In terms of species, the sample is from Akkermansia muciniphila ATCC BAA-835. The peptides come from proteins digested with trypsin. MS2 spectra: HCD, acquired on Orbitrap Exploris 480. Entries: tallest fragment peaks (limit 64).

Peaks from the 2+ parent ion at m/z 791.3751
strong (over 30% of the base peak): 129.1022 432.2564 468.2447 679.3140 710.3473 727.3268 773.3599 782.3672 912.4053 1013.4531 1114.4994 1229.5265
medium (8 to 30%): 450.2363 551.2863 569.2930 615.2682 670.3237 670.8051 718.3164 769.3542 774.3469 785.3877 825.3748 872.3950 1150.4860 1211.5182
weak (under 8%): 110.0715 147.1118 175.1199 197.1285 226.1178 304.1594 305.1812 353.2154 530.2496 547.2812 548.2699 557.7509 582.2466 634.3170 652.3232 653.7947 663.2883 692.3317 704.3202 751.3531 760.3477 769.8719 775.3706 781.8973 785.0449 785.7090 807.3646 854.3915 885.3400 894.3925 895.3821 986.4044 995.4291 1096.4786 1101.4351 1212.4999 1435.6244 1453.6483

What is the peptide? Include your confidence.
1. (pyro)-QIKDTTSDYDREK (99%)

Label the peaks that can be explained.
147.1118 = y1, 432.2564 = y3, 547.2812 = y4, 710.3473 = y5, 825.3748 = y6, 912.4053 = y7, 1013.4531 = y8, 1114.4994 = y9, 557.7509 = y9++, 1229.5265 = y10, 615.2682 = y10++, 679.3140 = y11++, 353.2154 = b3, 468.2447 = b4, 569.2930 = b5, 872.3950 = b8, 1150.4860 = b10, 653.7947 = b11++, 1435.6244 = b12, 718.3164 = b12++, 129.1022 = y1-H2O, 530.2496 = y4-NH3, 692.3317 = y5-H2O, 807.3646 = y6-H2O, 894.3925 = y7-H2O, 895.3821 = y7-NH3, 995.4291 = y8-H2O, 1096.4786 = y9-H2O, 1211.5182 = y10-H2O, 1212.4999 = y10-NH3, 670.8051 = y11-NH3++, 450.2363 = b4-H2O, 551.2863 = b5-H2O, 652.3232 = b6-H2O, 854.3915 = b8-H2O, 197.1285 = a2, 782.3672 = precursor-H2O++

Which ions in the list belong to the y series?
y1, y3, y4, y5, y6, y7, y8, y9, y10 and y11.

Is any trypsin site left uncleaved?
2, located after K3 and R11.

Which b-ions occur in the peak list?
b3, b4, b5, b8, b10, b11 and b12.

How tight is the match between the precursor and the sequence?
Since the calculated m/z is 791.3732, the error works out to +2.4 ppm.